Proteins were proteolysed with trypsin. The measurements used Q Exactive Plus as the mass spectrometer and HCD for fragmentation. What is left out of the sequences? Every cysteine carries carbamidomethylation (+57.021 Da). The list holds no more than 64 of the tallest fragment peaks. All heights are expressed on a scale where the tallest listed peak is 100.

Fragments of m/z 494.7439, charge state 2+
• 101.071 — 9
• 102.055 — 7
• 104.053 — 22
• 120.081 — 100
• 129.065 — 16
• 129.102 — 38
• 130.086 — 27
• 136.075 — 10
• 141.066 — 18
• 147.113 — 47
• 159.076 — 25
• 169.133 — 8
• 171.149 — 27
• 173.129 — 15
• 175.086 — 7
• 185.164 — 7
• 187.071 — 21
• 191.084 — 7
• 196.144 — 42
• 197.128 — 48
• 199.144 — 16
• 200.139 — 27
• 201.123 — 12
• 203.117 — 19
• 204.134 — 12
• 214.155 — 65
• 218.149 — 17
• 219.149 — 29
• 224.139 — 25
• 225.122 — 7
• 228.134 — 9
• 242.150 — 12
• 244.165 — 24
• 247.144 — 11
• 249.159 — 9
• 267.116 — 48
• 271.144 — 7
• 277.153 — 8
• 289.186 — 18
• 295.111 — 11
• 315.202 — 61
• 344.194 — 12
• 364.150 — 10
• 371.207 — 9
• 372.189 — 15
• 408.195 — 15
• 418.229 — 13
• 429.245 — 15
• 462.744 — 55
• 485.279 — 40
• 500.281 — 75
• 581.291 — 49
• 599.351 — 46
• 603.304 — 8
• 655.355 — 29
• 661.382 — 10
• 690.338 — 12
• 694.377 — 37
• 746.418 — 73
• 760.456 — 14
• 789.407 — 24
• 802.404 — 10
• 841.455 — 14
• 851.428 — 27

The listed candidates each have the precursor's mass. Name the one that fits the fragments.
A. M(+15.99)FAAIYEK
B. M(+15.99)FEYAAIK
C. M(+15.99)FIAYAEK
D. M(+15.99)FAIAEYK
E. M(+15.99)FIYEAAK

Option E.

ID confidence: 0.99
Peak identities: 102.055: E immonium, 104.053: M immonium, 120.081: F immonium, 129.102: y1-H2O, 130.086: y1-NH3, 136.075: Y immonium, 147.113: y1, 200.139: y2-H2O, 201.123: y2-NH3, 218.149: y2, 267.116: a2, 289.186: y3, 295.111: b2, 344.194: b3-CH4SO, 364.150: YEA internal, 408.195: b3, 418.229: y4, 462.744: precursor-CH4SO++, 581.291: y5, 694.377: y6